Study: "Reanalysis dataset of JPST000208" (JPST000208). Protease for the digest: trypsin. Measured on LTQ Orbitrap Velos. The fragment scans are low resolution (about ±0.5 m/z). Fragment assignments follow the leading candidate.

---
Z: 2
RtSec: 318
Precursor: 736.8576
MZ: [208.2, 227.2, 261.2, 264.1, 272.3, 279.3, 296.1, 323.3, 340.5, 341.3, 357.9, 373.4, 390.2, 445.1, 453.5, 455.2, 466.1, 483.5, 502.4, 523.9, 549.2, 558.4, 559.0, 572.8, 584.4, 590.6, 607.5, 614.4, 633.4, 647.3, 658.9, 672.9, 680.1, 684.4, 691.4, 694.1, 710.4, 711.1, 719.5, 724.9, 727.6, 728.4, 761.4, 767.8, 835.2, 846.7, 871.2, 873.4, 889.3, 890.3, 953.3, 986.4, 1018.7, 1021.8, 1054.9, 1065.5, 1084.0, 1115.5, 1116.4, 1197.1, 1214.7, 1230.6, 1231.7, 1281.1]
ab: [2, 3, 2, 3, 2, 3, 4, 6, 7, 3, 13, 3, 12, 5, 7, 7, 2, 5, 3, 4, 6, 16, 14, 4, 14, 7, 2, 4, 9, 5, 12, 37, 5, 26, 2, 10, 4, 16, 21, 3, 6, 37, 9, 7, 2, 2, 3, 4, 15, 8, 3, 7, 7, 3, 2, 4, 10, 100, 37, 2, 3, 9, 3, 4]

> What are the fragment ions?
[(1115.5, "y9"), (672.9, "y11^2+"), (1116.4, "y9 iso1"), (684.4, "a6"), (558.4, "y9^2+"), (889.3, "y7"), (584.4, "b5"), (357.9, "b3"), (390.2, "y3"), (1230.6, "y10"), (761.4, "y6"), (633.4, "y5"), (890.3, "y7 iso1"), (1018.7, "y8"), (455.2, "b4"), (1065.5, "b9-H2O"), (1231.7, "y10 iso1"), (502.4, "y4-NH3")]

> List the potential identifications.
KNDPEKQNENTR
Probability correct: 90%
Other contenders: nothing close

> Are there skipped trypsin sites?
Yes, 2: after K1 and K6.

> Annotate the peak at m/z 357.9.
What appears at m/z 357.9 is b3, namely the first 3 residues (KND), charge 1+.

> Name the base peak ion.
The identity of the m/z 1115.5 peak is y9: the last 9 residues (PEKQNENTR), charge 1+.

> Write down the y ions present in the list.
y3, y5, y6, y7, y8, y9, y10 and y11.